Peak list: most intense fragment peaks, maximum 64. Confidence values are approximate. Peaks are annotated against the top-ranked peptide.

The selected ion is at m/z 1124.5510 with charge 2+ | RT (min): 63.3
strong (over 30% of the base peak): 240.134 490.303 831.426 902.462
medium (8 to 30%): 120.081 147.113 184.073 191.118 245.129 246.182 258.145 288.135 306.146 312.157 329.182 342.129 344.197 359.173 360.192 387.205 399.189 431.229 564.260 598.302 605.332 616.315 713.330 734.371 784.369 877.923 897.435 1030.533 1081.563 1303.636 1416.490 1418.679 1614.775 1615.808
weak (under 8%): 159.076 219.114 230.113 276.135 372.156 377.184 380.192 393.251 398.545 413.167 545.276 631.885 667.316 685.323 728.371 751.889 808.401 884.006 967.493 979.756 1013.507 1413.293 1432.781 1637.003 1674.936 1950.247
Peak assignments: 147.113 y1 +K, 246.182 y2 +V, 393.251 y3 +F, 490.303 y4 +P, 605.332 y5 +D, 734.371 y6 +E, 831.426 y7 +P, 902.462 y8 +A, 1030.533 y9 +Q, 1303.636 y11 +SW, 1614.775 y14 +PVD, 159.076 b2 +AS, 258.145 b3 +V, 329.182 b4 +A, 1013.507 y9-NH3, 877.923 y16-H2O++, 240.134 b3-H2O, 616.315 b7-H2O, 191.118 int. AF-CO, 219.114 int. AF, 245.129 int. PF, 276.135 int. AFG, 288.135 int. FGT-H2O, 306.146 int. FGT, 312.157 int. PVD, 342.129 int. PED, 344.197 int. PFV, 377.184 int. AFGT, 399.189 int. PVDS, 413.167 int. APED, 685.323 int. PEDPFV, 713.330 int. PVDSWQ, 120.081 imm(F)
Rank 1: ASVAFGTPVDSWQAPEDPFVK
Est. probability: 0.99
Mods: none
Formula: C104H150N24O32
Monoisotopic mass: 2247.0848 Da
Observed mass: 2247.087 Da
Stretches of unproven order: A1-S2, F5-T7, P8-D10, S11-W12

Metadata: Taxonomy: Homo sapiens. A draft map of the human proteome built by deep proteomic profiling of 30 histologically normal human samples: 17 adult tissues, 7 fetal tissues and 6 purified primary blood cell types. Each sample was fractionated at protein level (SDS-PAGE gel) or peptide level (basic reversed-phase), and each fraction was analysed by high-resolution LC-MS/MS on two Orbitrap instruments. Recorded for this sample: clinical group: histologically normal; time: adult; material: monocytes; extract: basic reversed-phase peptide fractionation; method: basic reversed-phase fractionation, LTQ Orbitrap Elite; fraction: 27. Fragmentation mode: HCD.